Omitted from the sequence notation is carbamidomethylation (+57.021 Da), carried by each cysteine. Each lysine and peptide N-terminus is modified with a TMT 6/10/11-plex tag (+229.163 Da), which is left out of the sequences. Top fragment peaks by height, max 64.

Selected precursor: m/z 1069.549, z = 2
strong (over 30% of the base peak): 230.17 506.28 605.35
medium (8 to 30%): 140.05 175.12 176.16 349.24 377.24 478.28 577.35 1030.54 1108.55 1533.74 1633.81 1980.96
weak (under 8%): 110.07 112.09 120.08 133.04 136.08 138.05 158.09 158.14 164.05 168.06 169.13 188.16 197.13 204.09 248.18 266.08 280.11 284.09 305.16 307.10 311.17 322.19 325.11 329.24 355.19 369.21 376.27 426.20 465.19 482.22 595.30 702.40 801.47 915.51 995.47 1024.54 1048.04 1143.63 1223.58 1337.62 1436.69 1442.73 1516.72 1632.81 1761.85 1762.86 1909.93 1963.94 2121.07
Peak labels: 175.12 is y1 +R, 322.19 is y2 +F, 482.22 is y3 +C, 595.30 is y4 +L, 995.47 is y8, 1108.55 is y9 +L, 1223.58 is y10 +D, 1337.62 is y11 +N, 1436.69 is y12 +V, 1533.74 is y13 +P, 1632.81 is y14 +V, 1761.85 is y15 +E, 377.24 is b1 +F, 506.28 is b2 +E, 605.35 is b3 +V, 702.40 is b4 +P, 801.47 is b5 +V, 915.51 is b6 +N, 1030.54 is b7 +D, 1143.63 is b8 +L, 1442.73 is b11 +GNQ, 158.09 is y1-NH3, 305.16 is y2-NH3, 465.19 is y3-NH3, 1516.72 is y13-NH3, 349.24 is a1, 478.28 is a2, 577.35 is a3, 169.13 is int VP-CO, 197.13 is int VP, 311.17 is int PVN, 426.20 is int PVND, 112.09 is imm. R-NH3, 120.08 is imm. F, 133.04 is imm. C(cam), 230.17 is cleaved tag
ID: FEVPVNDLGNQTLCFR (high, 99%)
Modified residues: only the fixed ones; Elemental formula: C92[13C]4H149N24[15N]O28S; Matched intensity: 78%; Bond coverage: 13 of 15; Precursor neutral mass: 2137.083 Da; Order not fixed by the main ion series: G9-Q11

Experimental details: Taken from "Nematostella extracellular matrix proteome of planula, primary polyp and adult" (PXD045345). The sample under study is from Nematostella vectensis. Sample conditions: material: decellularized mesoglea (extracellular matrix). The protease used was trypsin. Instrument for these spectra: Q Exactive.